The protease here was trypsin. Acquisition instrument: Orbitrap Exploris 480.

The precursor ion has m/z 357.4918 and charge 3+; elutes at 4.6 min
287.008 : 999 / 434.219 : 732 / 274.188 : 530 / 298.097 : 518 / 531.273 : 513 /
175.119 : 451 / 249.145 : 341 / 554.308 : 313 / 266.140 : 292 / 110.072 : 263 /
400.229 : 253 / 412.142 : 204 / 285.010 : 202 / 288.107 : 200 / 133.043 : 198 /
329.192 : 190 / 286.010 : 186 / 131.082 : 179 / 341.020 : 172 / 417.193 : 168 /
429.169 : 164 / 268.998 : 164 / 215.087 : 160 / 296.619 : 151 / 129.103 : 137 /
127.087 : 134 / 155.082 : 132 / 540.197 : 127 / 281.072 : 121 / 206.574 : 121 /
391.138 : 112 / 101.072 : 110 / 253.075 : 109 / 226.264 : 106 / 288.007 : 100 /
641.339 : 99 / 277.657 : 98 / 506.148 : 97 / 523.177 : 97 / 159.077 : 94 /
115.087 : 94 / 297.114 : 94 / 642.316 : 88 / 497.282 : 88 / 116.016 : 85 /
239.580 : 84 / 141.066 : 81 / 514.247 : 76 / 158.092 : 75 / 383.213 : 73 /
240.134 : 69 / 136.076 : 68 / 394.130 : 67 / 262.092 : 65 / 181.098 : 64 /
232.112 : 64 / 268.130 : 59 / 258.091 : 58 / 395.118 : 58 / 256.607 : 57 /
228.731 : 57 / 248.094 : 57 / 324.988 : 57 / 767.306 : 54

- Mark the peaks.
  175.119,y1+
274.188,y2+
434.219,y3+
531.273,y4+
266.140,y4++
298.097,b2+
412.142,b3+
206.574,b3++
540.197,b4+
158.092,y1-NH3+
417.193,y3-NH3+
514.247,y4-NH3+
394.130,b3-H2O+
395.118,b3-NH3+
523.177,b4-NH3+
262.092,b4-NH3++
133.043,a1+
258.091,internal-PC[Carbamidomethyl]
101.072,immonium Q
110.072,immonium H

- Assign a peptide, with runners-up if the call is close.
  C[Carbamidomethyl]HNQPC[Carbamidomethyl]VR
Conf.: 0.99
Next best: none found

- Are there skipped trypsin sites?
  Zero missed sites.

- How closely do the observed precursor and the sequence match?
  Theoretical m/z = 357.4921, thus error = -0.9 ppm.

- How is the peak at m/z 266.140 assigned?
  m/z 266.140 is due to y4++, that is, the last 4 residues (PCVR), charge 2+.